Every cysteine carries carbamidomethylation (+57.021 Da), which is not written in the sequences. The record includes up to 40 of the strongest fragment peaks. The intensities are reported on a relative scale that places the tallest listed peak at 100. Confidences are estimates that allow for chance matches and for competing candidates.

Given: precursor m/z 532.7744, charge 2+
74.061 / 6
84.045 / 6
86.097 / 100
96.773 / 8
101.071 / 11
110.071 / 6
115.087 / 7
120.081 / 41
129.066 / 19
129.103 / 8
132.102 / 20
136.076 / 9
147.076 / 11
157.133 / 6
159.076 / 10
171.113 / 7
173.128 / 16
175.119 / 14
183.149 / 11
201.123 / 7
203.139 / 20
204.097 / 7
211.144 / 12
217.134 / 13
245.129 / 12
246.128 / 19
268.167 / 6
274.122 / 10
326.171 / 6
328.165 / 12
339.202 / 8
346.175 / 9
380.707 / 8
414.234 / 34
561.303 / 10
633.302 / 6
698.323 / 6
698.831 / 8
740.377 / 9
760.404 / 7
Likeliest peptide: GTPFTFPLGAG
Confidence: secure
PTMs: none
Error: +0.4 ppm
Matched intensity: 61%
Bonds covered: 5 of 10
Observed mass: 1063.534 Da
Cleavage: one end was not made by the enzyme
Order not shown by the fragments: G1-T2, P3-T5, P7-L8, A10-G11
Explained peaks:
* 86.097 = imm. L/I
* 120.081 = imm. F
* 414.234 = y5+
* 129.066 = y2-H2O+
* 217.134 = int(PF-CO)
* 211.144 = int(PL)
* 328.165 = int(TPF-H2O)
* 245.129 = int(PF)
* 147.076 = y2+
* 183.149 = int(PL-CO)
* 159.076 = b2+
* 561.303 = y6+
* 346.175 = int(TPF)
* 339.202 = int(PLGA)
* 204.097 = y3+
* 171.113 = int(LG)
* 268.167 = int(PLG)
* 74.061 = imm. T
* 633.302 = b6-H2O+

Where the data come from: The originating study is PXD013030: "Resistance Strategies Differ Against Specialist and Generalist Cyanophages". Conditions of this sample: organism: Synechococcus; treatment: cyanophage infection. Protease for the digest: trypsin. Spectra from Q Exactive, fragmentation method HCD.